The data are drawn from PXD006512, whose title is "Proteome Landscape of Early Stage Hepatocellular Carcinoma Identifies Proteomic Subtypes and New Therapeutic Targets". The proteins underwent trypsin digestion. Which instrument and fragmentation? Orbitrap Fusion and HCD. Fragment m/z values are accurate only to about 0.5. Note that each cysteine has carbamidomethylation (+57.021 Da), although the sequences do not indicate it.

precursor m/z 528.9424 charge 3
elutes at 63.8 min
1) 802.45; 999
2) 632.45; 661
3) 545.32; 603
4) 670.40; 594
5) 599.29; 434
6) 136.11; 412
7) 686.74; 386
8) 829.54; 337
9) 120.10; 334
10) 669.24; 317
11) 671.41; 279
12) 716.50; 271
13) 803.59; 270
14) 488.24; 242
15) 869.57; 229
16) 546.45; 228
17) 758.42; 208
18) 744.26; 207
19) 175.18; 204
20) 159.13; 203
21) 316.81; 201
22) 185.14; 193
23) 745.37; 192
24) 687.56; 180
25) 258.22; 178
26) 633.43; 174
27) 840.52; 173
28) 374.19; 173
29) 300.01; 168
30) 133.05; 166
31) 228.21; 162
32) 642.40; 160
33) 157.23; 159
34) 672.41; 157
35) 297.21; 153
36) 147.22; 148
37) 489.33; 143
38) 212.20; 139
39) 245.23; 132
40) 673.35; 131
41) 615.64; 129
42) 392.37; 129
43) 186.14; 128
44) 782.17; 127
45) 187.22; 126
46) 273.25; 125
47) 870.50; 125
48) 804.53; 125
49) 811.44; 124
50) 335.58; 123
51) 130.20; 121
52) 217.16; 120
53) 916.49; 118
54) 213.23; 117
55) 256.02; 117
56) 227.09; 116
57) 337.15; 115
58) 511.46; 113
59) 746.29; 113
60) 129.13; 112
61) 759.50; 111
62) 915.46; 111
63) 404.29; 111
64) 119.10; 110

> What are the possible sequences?
PFEPQALGLSPSWR - 99%

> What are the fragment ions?
immonium F	120.10
immonium W	159.13
y1	175.18
a2	217.16
b2	245.23
y4^2	273.25
y5^2	316.81
b3	374.19
b7^2	392.37
y4	545.32
y4 isotope	546.45
b5	599.29
y5	632.45
y5 isotope	633.43
a6	642.40
b6	670.40
b6 isotope	671.41
y7	802.45
y7 isotope	803.59
b8	840.52
y8	915.46